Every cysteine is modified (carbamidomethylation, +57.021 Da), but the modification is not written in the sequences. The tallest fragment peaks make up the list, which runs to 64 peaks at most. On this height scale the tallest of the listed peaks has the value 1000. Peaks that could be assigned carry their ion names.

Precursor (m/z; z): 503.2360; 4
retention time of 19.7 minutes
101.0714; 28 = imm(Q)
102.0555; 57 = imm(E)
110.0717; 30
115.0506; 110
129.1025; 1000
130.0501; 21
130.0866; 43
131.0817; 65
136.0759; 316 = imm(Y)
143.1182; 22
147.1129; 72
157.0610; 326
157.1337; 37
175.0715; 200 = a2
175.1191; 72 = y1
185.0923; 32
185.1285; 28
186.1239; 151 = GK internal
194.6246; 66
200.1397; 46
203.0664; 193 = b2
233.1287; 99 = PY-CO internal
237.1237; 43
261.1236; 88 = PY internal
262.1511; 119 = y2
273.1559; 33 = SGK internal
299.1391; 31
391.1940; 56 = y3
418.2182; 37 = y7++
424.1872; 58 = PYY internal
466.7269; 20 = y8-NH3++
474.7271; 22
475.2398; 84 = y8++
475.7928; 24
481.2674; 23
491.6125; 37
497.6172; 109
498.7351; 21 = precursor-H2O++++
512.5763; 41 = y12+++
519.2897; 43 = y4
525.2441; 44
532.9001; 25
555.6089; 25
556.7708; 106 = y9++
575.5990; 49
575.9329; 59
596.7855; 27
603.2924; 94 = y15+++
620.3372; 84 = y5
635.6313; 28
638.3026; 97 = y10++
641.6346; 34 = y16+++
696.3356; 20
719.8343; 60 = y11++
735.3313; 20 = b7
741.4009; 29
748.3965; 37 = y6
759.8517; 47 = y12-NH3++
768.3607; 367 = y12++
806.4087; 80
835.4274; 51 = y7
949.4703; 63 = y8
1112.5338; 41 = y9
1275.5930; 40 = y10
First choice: SDSGKPYYYNSQTKESR
Certainty: 0.99
Error: +1.1 ppm
Protein match: Pre-mRNA-processing factor 40 homolog A (PRPF40A, O75400)
Neutral mass: 2008.915 Da
Order taken from the database: S3-K5

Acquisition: Sample: Homo sapiens. Experimental condition: strain: K562; material: nuclear fraction; extract: total protein; method: nanoLC-MS/MS Q Exactive Plus, data-dependent. The digesting enzyme was trypsin. Fragment ions were generated by HCD.